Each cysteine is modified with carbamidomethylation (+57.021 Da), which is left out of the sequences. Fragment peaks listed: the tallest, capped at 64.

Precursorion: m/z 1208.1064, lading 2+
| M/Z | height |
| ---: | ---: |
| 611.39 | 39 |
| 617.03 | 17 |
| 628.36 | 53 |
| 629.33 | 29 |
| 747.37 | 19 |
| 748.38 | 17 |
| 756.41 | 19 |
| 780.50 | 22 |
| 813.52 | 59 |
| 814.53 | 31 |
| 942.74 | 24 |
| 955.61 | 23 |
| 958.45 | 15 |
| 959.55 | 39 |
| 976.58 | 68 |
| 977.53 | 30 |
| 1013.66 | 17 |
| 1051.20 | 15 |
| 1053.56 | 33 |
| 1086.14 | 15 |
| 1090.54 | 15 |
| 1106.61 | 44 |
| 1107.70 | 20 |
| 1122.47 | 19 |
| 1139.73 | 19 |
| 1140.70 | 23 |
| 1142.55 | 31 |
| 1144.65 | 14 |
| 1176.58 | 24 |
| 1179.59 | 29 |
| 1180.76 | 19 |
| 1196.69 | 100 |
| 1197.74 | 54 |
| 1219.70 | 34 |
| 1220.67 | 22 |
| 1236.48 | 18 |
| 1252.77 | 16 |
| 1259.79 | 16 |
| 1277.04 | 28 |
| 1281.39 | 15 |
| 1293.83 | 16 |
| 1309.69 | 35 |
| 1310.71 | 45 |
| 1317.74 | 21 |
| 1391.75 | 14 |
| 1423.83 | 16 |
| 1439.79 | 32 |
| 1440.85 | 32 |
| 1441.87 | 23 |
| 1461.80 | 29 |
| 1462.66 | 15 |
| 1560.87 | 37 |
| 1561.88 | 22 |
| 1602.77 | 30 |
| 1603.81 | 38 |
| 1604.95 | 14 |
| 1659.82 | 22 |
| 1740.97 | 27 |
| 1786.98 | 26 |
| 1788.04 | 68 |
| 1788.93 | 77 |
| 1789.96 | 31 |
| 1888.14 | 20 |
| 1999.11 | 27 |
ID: NLTAEFADLMLGYYGKPIGDLN - 99%
Theoretical neutral mass: 2414.1828 Da
Precursor mass error: +6.4 ppm
Bonds covered: 8 of 21
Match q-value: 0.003
Protein match: Oxaloacetate decarboxylase (H641_04583, U1FCV3)
Protein positions: 363-384
Organism: Cutibacterium granulosum
Measured neutral mass: 2414.198 Da
Termini: one end was not made by the enzyme
Stretches of unproven order: N1-A7, D8-M10, P17-N22
Fragment ions: 1196.69 is y11, 1788.93 is b16 isotope, 1788.04 is b16, 976.58 is y9, 813.52 is y8, 1197.74 is y11 isotope, 628.36 is y6, 1106.61 is b10, 959.55 is y9-NH3, 611.39 is y6-NH3, 1309.69 is y12, 1219.70 is b11, 1439.79 is b13, 814.53 is y8 isotope, 977.53 is y9 isotope, 1602.77 is b14, 1179.59 is y11-NH3, 1999.11 is y18-NH3, 1220.67 is b11 isotope, 1659.82 is b15, 1107.70 is b10 isotope, 747.37 is b7, 1139.73 is y10, 1180.76 is y11-NH3 isotope, 756.41 is y7, 1423.83 is y13-NH3, 958.45 is b9-NH3

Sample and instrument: The specimen is from Cutibacterium granulosum DSM 20700. Protease for the digest: trypsin. The spectra come from Orbitrap Fusion Lumos, and fragmentation was by CID. Expect fragment mass errors of up to 0.5 m/z.